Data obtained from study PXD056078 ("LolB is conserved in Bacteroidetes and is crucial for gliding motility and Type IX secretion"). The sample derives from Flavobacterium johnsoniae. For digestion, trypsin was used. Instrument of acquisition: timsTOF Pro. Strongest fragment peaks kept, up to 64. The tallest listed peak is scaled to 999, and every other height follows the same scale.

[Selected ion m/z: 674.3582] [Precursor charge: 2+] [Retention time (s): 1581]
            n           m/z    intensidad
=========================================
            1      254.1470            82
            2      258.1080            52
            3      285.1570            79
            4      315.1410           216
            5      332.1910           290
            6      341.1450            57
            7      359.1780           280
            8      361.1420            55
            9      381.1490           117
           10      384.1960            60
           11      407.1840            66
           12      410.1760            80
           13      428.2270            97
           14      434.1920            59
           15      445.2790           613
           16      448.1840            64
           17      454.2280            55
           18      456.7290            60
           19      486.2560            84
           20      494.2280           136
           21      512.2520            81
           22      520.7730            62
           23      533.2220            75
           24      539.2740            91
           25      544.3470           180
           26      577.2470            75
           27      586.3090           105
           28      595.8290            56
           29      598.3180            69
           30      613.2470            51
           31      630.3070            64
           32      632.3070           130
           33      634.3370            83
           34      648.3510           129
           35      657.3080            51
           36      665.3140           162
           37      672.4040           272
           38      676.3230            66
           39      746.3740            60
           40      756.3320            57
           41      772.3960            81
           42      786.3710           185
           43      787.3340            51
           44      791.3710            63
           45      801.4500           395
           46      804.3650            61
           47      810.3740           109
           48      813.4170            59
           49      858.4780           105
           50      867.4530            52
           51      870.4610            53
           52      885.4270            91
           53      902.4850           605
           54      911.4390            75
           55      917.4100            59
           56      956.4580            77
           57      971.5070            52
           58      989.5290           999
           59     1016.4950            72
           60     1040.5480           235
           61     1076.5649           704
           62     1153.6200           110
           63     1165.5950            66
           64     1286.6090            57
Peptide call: GTISSTEQVLQGK
Estimated probability: 99%
Modified residues: none; Formula: C56H98N16O22; Error: -1.7 ppm; Cleavages seen: 8 of 12; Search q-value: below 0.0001; Observed mass: 1346.702 Da; Residues the ladder does not order: G1-I3, Q11-K13
Marked peaks:
989.5290 → y9
1076.5649 → y10
445.2790 → y4
902.4850 → y8
801.4500 → y7
332.1910 → y3
672.4040 → y6
786.3710 → b8-H2O
544.3470 → y5
586.3090 → y11-H2O++
885.4270 → b9-H2O
486.2560 → y9-H2O++
254.1470 → b3-H2O
676.3230 → b7
804.3650 → b8
971.5070 → y9-H2O
258.1080 → int. EQ
787.3340 → b8-NH3